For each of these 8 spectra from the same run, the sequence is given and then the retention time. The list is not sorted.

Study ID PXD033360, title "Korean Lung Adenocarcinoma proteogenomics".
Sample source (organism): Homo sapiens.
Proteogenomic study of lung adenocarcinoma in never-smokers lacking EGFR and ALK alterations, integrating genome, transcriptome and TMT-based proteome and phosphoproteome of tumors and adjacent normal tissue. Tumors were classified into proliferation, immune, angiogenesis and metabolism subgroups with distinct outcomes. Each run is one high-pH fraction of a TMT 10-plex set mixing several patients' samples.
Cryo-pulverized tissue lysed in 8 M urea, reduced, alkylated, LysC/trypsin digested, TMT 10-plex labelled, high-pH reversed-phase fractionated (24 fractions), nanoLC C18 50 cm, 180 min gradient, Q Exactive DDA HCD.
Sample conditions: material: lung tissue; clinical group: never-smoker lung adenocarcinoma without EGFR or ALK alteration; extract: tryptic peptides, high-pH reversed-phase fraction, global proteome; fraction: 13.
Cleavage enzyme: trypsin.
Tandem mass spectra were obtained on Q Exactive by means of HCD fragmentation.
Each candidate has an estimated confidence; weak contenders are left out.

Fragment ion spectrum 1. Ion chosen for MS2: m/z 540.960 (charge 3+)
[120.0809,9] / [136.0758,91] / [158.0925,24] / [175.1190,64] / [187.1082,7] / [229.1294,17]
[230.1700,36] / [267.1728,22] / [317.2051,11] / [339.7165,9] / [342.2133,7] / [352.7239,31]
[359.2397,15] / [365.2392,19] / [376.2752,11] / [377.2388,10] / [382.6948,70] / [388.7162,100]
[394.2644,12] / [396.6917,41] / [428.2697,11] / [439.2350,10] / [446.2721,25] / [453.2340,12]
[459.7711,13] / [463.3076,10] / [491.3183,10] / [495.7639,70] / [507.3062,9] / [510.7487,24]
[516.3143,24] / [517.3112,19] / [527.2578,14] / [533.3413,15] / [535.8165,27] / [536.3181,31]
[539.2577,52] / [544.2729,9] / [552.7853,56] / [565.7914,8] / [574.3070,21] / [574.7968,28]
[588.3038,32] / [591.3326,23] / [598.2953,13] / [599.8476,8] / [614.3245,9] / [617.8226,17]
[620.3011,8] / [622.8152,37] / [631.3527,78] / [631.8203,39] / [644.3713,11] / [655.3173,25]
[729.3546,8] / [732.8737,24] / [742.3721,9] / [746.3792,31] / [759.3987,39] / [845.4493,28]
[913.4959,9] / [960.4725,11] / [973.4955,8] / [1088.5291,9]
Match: [+229.1629]-FRQDVDNASLAR, 99%
Peak annotations:
175.12: y1
359.24: y3
446.27: y4
517.31: y5
631.35: y6
746.38: y7
845.45: y8
960.47: y9
1088.53: y10
622.82: y11^2+
377.24: b1
533.34: b2
267.17: b2^2+
388.72: b4^2+
495.76: b6^2+
552.79: b7^2+
588.30: b8^2+
631.82: b9^2+
158.09: y1-NH3
229.13: y2-NH3
342.21: y3-NH3
614.32: y6-NH3
729.35: y7-NH3
516.31: b2-NH3
644.37: b3-NH3
759.40: b4-NH3
973.50: b6-NH3
544.27: b7-NH3^2+
120.08: immonium F
230.17: cleaved tag
Recorded at 106.6 min

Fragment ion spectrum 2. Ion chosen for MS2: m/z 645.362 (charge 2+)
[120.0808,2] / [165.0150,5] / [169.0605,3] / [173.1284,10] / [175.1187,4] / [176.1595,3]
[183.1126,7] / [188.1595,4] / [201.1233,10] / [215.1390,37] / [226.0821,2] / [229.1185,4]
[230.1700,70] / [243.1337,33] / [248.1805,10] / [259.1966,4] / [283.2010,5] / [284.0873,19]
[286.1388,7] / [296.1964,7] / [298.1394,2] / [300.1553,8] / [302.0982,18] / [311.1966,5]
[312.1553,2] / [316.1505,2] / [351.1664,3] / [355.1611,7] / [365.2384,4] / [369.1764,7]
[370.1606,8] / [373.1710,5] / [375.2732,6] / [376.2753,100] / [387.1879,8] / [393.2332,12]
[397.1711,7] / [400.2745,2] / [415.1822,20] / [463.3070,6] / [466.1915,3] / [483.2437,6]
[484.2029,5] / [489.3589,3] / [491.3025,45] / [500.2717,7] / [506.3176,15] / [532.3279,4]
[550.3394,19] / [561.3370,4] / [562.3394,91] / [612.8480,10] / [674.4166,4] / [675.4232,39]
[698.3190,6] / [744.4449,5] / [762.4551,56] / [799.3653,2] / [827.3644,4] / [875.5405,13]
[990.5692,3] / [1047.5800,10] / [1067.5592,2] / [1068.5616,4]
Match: LEGDLSLADK[+229.1629], 99%
Peak annotations:
376.28: y1
491.30: y2
562.34: y3
675.42: y4
762.46: y5
875.54: y6
990.57: y7
1047.58: y8
243.13: b2
300.16: b3
415.18: b4
744.44: y5-H2O
397.17: b4-H2O
215.14: a2
387.19: a4
173.13: int LS-CO
183.11: int LS-H2O
201.12: int LS
229.12: int DL
284.09: int EGD-H2O
286.14: int GDL
298.14: int DLS-H2O
302.10: int EGD
316.15: int DLS
373.17: int GDLS
230.17: cleaved tag
Recorded at 129.3 min

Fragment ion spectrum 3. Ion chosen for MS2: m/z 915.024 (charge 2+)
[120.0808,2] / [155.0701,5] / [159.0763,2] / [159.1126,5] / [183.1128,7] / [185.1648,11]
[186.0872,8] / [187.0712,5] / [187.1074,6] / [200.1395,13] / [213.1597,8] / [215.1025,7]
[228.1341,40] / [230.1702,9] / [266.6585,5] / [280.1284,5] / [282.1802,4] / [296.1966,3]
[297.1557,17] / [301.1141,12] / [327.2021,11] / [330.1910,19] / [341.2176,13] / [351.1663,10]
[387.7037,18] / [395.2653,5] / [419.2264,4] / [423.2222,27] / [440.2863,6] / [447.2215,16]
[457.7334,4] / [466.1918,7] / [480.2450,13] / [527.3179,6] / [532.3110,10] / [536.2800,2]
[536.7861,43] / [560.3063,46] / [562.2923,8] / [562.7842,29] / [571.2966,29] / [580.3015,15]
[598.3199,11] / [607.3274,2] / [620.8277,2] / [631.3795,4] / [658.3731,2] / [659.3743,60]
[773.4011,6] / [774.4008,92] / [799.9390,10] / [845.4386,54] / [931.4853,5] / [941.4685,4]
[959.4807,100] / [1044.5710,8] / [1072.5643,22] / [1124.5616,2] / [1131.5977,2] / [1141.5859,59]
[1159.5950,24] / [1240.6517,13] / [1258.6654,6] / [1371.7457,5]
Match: [+229.1629]-GC[+57.0215]IVDANLSVLNLVI, 99%
Peak annotations:
447.22: b2
560.31: b3
659.37: b4
774.40: b5
845.44: b6
959.48: b7
1072.56: b8
1159.60: b9
1258.67: b10
1371.75: b11
213.16: y2-H2O
440.29: y4-H2O
941.47: b7-H2O
1141.59: b9-H2O
1240.65: b10-H2O
419.23: a2
532.31: a3
631.38: a4
931.49: a7
1044.57: a8
1131.60: a9
159.08: int DA-CO
159.11: int SV-CO
186.09: int AN
187.07: int DA
187.11: int SV
200.14: int NL-CO
215.10: int VD
228.13: int NL
301.11: int DAN
327.20: int VLN
341.22: int LNL
230.17: cleaved tag
Recorded at 181.7 min

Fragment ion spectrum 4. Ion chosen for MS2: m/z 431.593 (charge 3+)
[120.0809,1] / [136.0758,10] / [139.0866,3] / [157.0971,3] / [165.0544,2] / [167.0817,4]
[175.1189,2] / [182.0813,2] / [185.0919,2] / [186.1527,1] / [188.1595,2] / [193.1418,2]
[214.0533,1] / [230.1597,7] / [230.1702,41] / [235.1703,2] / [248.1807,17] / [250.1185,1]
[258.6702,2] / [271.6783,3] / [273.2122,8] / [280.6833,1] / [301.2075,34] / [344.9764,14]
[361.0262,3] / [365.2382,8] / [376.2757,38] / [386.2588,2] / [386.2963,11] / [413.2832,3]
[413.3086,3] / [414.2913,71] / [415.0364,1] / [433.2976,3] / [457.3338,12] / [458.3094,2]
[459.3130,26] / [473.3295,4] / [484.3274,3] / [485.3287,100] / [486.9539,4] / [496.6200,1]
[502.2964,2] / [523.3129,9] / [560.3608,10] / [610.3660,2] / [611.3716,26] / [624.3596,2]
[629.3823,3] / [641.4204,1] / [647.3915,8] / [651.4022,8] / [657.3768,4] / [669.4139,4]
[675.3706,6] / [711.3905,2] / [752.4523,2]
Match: [+229.1629]-ALAPSTM[+15.9949]K[+229.1629], 99%
Peak annotations:
376.28: y1
523.31: y2
624.36: y3
711.39: y4
301.21: b1
414.29: b2
485.33: b3
669.41: b5
459.31: y2-CH4SO
560.36: y3-CH4SO
647.39: y4-CH4SO
651.40: b5-H2O
752.45: b6-H2O
273.21: a1
386.30: a2
457.33: a3
641.42: a5
157.10: int PS-CO
167.08: int PS-H2O
185.09: int PS
230.17: cleaved tag
Recorded at 104.0 min

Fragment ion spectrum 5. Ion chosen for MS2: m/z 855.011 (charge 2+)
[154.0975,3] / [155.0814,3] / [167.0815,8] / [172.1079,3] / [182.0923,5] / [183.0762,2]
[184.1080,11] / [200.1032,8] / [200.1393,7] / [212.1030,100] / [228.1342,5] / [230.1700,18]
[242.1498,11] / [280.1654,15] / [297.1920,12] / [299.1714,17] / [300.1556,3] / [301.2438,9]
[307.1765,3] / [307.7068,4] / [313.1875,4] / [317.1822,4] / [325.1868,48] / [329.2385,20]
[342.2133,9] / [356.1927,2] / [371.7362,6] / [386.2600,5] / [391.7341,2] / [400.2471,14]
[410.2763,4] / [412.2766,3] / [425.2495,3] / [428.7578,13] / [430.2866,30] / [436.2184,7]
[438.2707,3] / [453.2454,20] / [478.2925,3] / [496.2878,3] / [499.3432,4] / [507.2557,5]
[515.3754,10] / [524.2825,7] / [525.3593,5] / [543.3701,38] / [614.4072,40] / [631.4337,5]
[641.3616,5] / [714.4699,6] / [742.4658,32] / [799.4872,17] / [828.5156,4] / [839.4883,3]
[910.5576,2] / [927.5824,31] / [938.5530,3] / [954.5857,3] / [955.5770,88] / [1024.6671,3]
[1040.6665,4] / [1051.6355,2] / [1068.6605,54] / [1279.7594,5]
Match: [+229.1629]-VTIAQGGVLPNIQAV, 99%
Peak annotations:
317.18: y3
641.36: y6
329.24: b1
430.29: b2
543.37: b3
614.41: b4
742.47: b5
799.49: b6
955.58: b8
1068.66: b9
1279.76: b11
299.17: y3-H2O
300.16: y3-NH3
412.28: b2-H2O
525.36: b3-H2O
839.49: b7-NH3
938.55: b8-NH3
1051.64: b9-NH3
301.24: a1
515.38: a3
714.47: a5
927.58: a8
1040.67: a9
172.11: int AQ-CO
184.11: int PN-CO
200.10: int AQ
200.14: int NI-CO
212.10: int PN
228.13: int NI
242.15: int IQ
313.19: int IAQ
325.19: int LPN
356.19: int NIQ
438.27: int LPNI
453.25: int PNIQ
524.28: int PNIQA
230.17: cleaved tag
Recorded at 172.8 min

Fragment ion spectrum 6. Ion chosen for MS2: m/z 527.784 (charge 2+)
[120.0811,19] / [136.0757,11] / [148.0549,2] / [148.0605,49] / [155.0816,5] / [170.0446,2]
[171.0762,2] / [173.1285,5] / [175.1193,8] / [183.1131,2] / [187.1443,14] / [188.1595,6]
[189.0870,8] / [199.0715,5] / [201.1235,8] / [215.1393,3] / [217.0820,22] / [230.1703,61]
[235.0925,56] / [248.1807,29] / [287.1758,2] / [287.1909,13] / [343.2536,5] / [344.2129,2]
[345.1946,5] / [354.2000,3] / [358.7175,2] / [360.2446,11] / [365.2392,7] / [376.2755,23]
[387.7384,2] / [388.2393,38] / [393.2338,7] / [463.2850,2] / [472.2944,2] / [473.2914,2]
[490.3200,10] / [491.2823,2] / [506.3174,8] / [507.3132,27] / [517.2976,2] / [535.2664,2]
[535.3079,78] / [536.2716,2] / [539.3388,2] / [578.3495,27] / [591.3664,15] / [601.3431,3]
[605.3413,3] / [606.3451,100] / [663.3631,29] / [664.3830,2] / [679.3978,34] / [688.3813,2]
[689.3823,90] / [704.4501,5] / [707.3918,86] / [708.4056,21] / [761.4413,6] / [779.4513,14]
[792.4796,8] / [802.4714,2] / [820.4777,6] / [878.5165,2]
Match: [+229.1629]-GTFATLSE, 99%
Peak annotations:
148.06: y1
235.09: y2
287.19: b1
388.24: b2
535.31: b3
606.35: b4
707.39: b5
820.48: b6
217.08: y2-H2O
517.30: b3-H2O
689.38: b5-H2O
802.47: b6-H2O
360.24: a2
507.31: a3
578.35: a4
679.40: a5
792.48: a6
173.13: int LS-CO
183.11: int LS-H2O
187.14: int TL-CO
201.12: int LS
215.14: int TL
120.08: immonium F
230.17: cleaved tag
Recorded at 147.0 min

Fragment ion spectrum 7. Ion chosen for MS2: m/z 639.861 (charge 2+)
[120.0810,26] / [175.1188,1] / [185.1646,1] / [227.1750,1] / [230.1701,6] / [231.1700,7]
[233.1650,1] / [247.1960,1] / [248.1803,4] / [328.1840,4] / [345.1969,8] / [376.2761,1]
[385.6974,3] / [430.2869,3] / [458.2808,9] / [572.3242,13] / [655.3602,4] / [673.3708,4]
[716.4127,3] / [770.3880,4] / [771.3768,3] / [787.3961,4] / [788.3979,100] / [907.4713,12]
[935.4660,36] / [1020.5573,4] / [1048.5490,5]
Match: [+229.1629]-DINTDFLLV, 99%
Peak annotations:
231.17: y2
345.20: b1
458.28: b2
572.32: b3
673.37: b4
788.40: b5
935.47: b6
1048.55: b7
655.36: b4-H2O
770.39: b5-H2O
771.38: b5-NH3
430.29: a2
907.47: a6
1020.56: a7
227.18: int LL
120.08: immonium F
230.17: cleaved tag
Recorded at 181.1 min

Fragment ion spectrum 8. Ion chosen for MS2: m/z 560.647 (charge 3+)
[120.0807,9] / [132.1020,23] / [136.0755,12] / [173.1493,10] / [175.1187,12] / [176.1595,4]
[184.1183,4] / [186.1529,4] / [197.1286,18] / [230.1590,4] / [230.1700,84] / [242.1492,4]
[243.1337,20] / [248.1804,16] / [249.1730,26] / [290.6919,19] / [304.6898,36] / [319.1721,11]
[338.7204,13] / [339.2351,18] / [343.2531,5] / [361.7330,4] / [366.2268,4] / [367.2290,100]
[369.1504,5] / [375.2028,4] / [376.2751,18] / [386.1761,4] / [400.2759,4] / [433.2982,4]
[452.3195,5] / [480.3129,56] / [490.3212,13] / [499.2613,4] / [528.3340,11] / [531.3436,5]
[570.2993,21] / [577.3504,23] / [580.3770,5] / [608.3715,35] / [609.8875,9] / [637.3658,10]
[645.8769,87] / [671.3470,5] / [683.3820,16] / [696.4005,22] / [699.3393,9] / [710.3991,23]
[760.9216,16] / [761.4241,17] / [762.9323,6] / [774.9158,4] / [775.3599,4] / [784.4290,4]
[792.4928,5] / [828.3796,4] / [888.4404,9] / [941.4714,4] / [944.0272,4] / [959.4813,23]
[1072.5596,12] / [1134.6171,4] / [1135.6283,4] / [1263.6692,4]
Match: [+229.1629]-HLQLAIRNDEEL, 99%
Peak annotations:
132.10: y1
775.36: y6
888.44: y7
959.48: y8
1072.56: y9
367.23: b1
184.12: b1^2+
480.31: b2
608.37: b3
304.69: b3^2+
792.49: b5
531.34: b7^2+
645.88: b9^2+
710.40: b10^2+
774.92: b11^2+
243.13: y2-H2O
941.47: y8-H2O
637.37: b9-NH3^2+
339.24: a1
452.32: a2
580.38: a3
242.15: int LQ
386.18: int RND
499.26: int IRND
230.17: cleaved tag
Recorded at 132.2 min